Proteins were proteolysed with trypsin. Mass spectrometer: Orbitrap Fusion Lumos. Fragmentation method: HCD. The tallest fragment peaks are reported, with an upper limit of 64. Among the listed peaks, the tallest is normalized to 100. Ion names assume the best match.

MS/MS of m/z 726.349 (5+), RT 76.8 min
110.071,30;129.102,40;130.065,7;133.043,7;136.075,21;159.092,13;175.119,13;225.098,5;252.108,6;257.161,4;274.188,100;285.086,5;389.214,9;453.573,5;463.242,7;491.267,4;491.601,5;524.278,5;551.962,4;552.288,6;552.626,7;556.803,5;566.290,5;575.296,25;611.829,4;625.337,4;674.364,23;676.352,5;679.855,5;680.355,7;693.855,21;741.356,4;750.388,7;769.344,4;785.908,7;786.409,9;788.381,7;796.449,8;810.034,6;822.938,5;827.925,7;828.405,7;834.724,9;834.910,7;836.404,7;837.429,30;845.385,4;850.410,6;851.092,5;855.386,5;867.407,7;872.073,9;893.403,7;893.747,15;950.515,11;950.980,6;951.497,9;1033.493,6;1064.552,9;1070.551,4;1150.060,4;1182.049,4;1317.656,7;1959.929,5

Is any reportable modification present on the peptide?
Yes - carbamidomethylation on C7, carbamidomethylation on C14, oxidation on M16 and oxidation on M17.

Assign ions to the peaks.
y1 +R	175.119
y2 +V	274.188
y3 +D	389.214
y4 +W	575.296
y5 +V	674.364
y6 +Y	837.429
y7 +I	950.515
y8 +N	1064.552
y13++	855.386
b6	796.449
b8++ +C(+57.02)R	556.803
b10++ +HH	693.855
b11++ +L	750.388
b12++ +A	785.908
b12+++	524.278
b16++	1033.493
b21+++	893.403
y2-NH3	257.161
b13-NH3++	827.925
b15-H2O++	950.980
HN internal	252.108
Imm-H	110.071
Imm-C(cam)	133.043
Imm-Y	136.075
Imm-W	159.092
b12++ iso1	786.409

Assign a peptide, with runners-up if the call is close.
VKWRPEC(+57.02)RHHLATC(+57.02)SM(+15.99)M(+15.99)VDHNIYVWDVR
Posterior probability: 98%